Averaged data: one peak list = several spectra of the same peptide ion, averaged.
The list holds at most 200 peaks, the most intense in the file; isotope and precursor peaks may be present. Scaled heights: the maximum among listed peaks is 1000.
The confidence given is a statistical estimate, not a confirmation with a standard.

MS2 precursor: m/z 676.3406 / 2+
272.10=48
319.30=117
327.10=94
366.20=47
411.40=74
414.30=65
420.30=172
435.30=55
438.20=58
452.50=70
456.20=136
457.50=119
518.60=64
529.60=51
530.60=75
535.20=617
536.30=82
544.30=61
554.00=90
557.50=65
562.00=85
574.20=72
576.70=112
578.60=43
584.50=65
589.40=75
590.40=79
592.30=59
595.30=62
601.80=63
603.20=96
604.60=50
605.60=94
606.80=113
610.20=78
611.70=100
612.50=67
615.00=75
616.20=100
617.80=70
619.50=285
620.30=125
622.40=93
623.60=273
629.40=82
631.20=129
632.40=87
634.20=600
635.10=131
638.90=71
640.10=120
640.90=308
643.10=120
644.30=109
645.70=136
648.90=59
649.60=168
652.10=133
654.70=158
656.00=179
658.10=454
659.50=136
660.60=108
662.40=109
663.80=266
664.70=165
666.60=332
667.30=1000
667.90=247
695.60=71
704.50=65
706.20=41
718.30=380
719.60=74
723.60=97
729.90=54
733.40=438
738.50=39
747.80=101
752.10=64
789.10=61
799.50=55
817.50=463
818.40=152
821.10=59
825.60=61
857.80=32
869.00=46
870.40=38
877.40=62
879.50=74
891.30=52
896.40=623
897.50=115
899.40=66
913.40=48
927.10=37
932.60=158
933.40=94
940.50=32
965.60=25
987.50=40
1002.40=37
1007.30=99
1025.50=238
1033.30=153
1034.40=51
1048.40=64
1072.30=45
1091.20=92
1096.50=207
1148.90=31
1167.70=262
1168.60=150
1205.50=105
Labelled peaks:
mz,ion
319.30,y3
420.30,y4
535.20,y5
634.20,y6
733.40,y7
896.40,y8
1025.50,y9
1096.50,y10
1167.70,y11
640.90,y12++
327.10,b4
456.20,b5
619.50,b6
718.30,b7
817.50,b8
932.60,b9
1205.50,b12
879.50,y8-NH3
438.20,b5-H2O
799.50,b8-H2O
667.30,precursor-H2O++
536.30,y5 iso1
635.10,y6 iso1
818.40,b8 iso1
897.50,y8 iso1
933.40,b9 iso1
1168.60,y11 iso1
Best candidate: ALAAEYVVDTGDK, 0.99
Mods: none; Formula: C59H94N14O22; Matched intensity: 47%; Backbone bonds with an ion: 11 of 12; Protein match: Uncharacterized RWD, RING finger and WD repeat-containing protein C11E3.05 (SPAC11E3.05, O13686); Residues whose order the peaks leave open: G11-D12

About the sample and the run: The sample originates from Schizosaccharomyces pombe. These are CID spectra. The fragment scans are low resolution (about ±0.5 m/z).